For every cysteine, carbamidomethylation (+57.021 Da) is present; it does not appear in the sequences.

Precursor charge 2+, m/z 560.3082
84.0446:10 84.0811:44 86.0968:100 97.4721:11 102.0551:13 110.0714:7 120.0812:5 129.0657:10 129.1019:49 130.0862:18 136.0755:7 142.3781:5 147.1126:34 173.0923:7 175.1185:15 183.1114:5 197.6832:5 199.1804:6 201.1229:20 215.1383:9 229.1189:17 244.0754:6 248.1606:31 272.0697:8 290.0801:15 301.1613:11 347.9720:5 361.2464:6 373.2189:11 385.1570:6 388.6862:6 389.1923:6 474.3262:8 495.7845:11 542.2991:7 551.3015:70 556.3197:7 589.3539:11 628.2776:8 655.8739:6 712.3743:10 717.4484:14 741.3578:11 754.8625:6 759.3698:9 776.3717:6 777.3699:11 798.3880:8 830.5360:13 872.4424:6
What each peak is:
84.0446,imm E-H2O
84.0811,imm K-NH3
86.0968,imm L/I
102.0551,a1
129.1019,y1-H2O
130.0862,y1-NH3
147.1126,y1
201.1229,int(DI-CO)
215.1383,int(LT)
229.1189,int(DI)
248.1606,y2
272.0697,b2-H2O
290.0801,b2
361.2464,y3
385.1570,b3-H2O
474.3262,y4
495.7845,y8++
551.3015,prec-H2O++
589.3539,y5
628.2776,b5-H2O
717.4484,y6
741.3578,b6-H2O
759.3698,b6
830.5360,y7
872.4424,b7
Candidate peptides: {"ECIKDILTK": 0.99}
Mods: only the fixed ones
Molecular formula: C48H86N12O16S
Theoretical neutral mass: 1118.6005 Da
Precursor error: +1.2 ppm
Explained intensity: 74%
Bonds covered: 8 of 8
Source protein: Serine-protein kinase ATM (ATM, Q13315)
Position in protein: 2245-2253
Order not shown by the fragments: none

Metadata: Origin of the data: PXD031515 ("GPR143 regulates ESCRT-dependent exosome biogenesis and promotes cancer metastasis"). Organism: Homo sapiens. Acquired on Q Exactive.